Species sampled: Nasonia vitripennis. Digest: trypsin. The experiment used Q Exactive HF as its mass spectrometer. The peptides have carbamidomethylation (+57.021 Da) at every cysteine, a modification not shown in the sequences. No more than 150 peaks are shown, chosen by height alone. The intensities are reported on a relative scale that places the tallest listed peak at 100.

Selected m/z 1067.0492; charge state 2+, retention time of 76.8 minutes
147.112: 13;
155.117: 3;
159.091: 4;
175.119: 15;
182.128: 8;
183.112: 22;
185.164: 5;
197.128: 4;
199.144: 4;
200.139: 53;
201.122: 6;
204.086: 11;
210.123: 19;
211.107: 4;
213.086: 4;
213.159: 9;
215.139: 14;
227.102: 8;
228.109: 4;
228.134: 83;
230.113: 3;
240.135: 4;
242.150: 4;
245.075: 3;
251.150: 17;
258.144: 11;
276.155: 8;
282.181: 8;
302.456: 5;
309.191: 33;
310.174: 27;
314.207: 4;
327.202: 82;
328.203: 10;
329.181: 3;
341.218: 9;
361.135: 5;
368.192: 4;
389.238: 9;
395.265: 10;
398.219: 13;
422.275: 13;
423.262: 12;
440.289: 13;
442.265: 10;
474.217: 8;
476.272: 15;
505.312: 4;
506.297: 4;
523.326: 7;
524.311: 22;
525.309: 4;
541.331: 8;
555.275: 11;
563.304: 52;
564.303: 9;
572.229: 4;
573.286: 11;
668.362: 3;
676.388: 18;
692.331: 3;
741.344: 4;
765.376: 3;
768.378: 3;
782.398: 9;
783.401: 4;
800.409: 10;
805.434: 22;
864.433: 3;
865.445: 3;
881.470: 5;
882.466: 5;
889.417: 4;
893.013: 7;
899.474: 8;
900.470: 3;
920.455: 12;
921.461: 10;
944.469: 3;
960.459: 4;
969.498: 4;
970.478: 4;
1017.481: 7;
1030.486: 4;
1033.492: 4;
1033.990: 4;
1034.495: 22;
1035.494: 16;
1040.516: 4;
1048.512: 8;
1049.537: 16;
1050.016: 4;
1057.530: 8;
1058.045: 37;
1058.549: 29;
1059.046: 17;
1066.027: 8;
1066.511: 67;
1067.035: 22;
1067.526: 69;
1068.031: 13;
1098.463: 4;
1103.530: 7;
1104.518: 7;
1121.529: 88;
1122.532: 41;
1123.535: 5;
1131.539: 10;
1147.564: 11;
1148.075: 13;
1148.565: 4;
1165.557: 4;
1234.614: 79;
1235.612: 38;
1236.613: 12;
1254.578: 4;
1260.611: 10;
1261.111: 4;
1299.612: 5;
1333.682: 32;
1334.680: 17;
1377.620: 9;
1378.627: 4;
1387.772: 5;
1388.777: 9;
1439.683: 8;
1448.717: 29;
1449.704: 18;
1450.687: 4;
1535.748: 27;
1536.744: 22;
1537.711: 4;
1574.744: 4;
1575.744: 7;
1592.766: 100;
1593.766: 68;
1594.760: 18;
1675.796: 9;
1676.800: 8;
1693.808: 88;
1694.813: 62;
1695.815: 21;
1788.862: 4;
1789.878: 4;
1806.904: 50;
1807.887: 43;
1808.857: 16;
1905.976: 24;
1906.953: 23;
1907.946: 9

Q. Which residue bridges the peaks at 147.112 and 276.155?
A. Gap: 129.043 | Match: glutamate (E) | Residue mass: 129.043

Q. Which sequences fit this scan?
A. {"QVVLTGSDVLSNDEISSLEK": 0.99}

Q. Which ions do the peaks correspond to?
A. 1592.766 -> y(15)+, 1121.529 -> y(10)+, 1693.808 -> y(16)+, 228.134 -> b(2)+, 327.202 -> b(3)+, 1234.614 -> y(11)+, 1593.766 -> y(15)+ iso1, 1694.813 -> y(16)+ iso1, 200.139 -> a(2)+, 563.304 -> y(5)+, 1806.904 -> y(17)+, 1122.532 -> y(10)+ iso1, 1235.612 -> y(11)+ iso1, 1058.045 -> p-H2O++, 309.191 -> b(3)-H2O+, 1333.682 -> y(12)+, 1448.717 -> y(13)+, 1058.549 -> p-H2O++ iso1, 310.174 -> b(3)-NH3+, 1535.748 -> y(14)+, 1905.976 -> y(18)+, 524.311 -> b(5)-NH3+, 183.112 -> internal LS-H2O, 805.434 -> y(7)+, 1536.744 -> y(14)+ iso1, 1034.495 -> y(9)+, 1695.815 -> y(16)+ iso2, 210.123 -> b(2)-H2O+, 676.388 -> y(6)+, 1594.760 -> y(15)+ iso2, 1334.680 -> y(12)+ iso1, 1059.046 -> p-H2O++ iso2, 1035.494 -> y(9)+ iso1, 476.272 -> y(4)+, 215.139 -> internal LT, 422.275 -> b(4)-H2O+, 440.289 -> b(4)+, 147.112 -> y(1)+, 423.262 -> b(4)-NH3+, 920.455 -> y(8)+, 1236.613 -> y(11)+ iso2, 258.144 -> y(2)-H2O+, 800.409 -> b(8)+, 328.203 -> b(3)+ iso1, 921.461 -> y(8)+ iso1, 564.303 -> y(5)+ iso1, 213.159 -> internal VL, 782.398 -> b(8)-H2O+, 389.238 -> y(3)+, 1675.796 -> y(16)-H2O+, 541.331 -> b(5)+, 276.155 -> y(2)+, 899.474 -> b(9)+, 1676.800 -> y(16)-H2O+ iso1, 1439.683 -> b(14)-H2O+, 523.326 -> b(5)-H2O+, 1104.518 -> y(10)-NH3+, 1575.744 -> y(15)-NH3+, 1103.530 -> y(10)-H2O+, 1017.481 -> y(9)-NH3+, 201.122 -> internal LS, 361.135 -> internal TGSD, 185.164 -> internal VL-CO, 1123.535 -> y(10)+ iso2, 882.466 -> b(9)-NH3+, 881.470 -> b(9)-H2O+, 211.107 -> b(2)-NH3+, 783.401 -> b(8)-H2O+ iso1, 197.128 -> internal LT-H2O, 1574.744 -> y(15)-H2O+, 1788.862 -> y(17)-H2O+, 199.144 -> internal VV, 1789.878 -> y(17)-H2O+ iso1, 314.207 -> internal VLT, 668.362 -> b(7)-NH3+, 768.378 -> y(14)++, 944.469 -> y(18)-H2O++, 245.075 -> internal DE, 900.470 -> b(9)+ iso1

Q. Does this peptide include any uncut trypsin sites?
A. No missed cleavages.